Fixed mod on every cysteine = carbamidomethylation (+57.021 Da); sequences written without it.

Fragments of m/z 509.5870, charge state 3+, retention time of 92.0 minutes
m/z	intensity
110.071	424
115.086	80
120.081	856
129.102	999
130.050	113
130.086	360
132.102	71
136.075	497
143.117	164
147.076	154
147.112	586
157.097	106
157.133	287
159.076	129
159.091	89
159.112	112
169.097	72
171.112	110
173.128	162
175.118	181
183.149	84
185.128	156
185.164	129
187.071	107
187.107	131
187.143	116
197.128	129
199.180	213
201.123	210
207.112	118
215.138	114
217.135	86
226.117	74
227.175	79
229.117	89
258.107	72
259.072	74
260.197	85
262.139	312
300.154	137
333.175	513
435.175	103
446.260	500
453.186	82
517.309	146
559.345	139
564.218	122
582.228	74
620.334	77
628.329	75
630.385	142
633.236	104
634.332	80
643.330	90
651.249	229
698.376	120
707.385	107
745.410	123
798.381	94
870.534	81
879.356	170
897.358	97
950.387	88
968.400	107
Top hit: EWHESLDALIADK, probability 0.99
Modifications: none
Monoisotopic mass: 1525.7413 Da
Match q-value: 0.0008
Residues whose order the peaks leave open: E1-H3, S5-L6
Explained peaks:
110.071	424	imm H
115.086	80	unknown
120.081	856	unknown
129.102	999	y1-H2O
130.050	113	unknown
130.086	360	y1-NH3
132.102	71	unknown
136.075	497	unknown
143.117	164	unknown
147.076	154	unknown
147.112	586	y1
157.097	106	unknown
157.133	287	unknown
159.076	129	unknown
159.091	89	imm W
159.112	112	unknown
169.097	72	unknown
171.112	110	unknown
173.128	162	unknown
175.118	181	unknown
183.149	84	unknown
185.128	156	unknown
185.164	129	unknown
187.071	107	unknown
187.107	131	unknown
187.143	116	unknown
197.128	129	unknown
199.180	213	unknown
201.123	210	unknown
207.112	118	unknown
215.138	114	unknown
217.135	86	unknown
226.117	74	unknown
227.175	79	unknown
229.117	89	unknown
258.107	72	unknown
259.072	74	unknown
260.197	85	unknown
262.139	312	y2
300.154	137	internal LDA
333.175	513	y3
435.175	103	b3-H2O
446.260	500	y4
453.186	82	b3
517.309	146	unknown
559.345	139	y5
564.218	122	b4-H2O
582.228	74	b4
620.334	77	unknown
628.329	75	unknown
630.385	142	y6
633.236	104	unknown
634.332	80	unknown
643.330	90	unknown
651.249	229	b5-H2O
698.376	120	unknown
707.385	107	unknown
745.410	123	y7
798.381	94	unknown
870.534	81	unknown
879.356	170	b7-H2O
897.358	97	unknown
950.387	88	unknown
968.400	107	b8

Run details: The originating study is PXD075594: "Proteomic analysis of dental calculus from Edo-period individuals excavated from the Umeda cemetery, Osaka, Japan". Calculus (<10 mg) decalcified with EDTA (Tryps-IN protocol); EDTA supernatant and washed pellet fractions digested with trypsin and Lys-C, C18 StageTip cleanup; LC-MS/MS on Orbitrap Q Exactive Plus. Proteins were proteolysed with trypsin. Mass spectrometer: Q Exactive Plus. Fragmentation method: HCD.